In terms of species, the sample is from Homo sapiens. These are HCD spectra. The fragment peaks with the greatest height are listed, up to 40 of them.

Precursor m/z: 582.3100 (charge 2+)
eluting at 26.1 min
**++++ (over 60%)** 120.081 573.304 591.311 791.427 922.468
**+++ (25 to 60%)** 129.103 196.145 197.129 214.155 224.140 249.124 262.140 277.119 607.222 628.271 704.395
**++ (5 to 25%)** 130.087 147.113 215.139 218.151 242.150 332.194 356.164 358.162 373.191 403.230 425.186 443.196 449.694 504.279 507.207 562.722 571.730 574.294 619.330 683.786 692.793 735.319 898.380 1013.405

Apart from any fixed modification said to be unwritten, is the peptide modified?
No.

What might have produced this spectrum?
QLMSLSTANAK
ID confidence: confident, 99%

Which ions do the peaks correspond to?
147.113 -> y1; 218.151 -> y2; 332.194 -> y3; 403.230 -> y4; 504.279 -> y5; 591.311 -> y6; 704.395 -> y7; 791.427 -> y8; 922.468 -> y9; 242.150 -> b2; 373.191 -> b3; 573.304 -> b5; 129.103 -> y1-18; 130.087 -> y1-17; 224.140 -> b2-18; 356.164 -> b3-17; 443.196 -> b4-17; 214.155 -> a2

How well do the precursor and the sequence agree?
Expected m/z 582.3081; deviation +3.3 ppm.

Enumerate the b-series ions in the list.
b2, b3 and b5.

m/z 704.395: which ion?
m/z 704.395: y7, the last 7 residues (LSTANAK), charge 1+.

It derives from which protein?
Phytanoyl-CoA hydroxylase-interacting protein-like (PHYHIPL, Q96FC7), residues 352 to 362.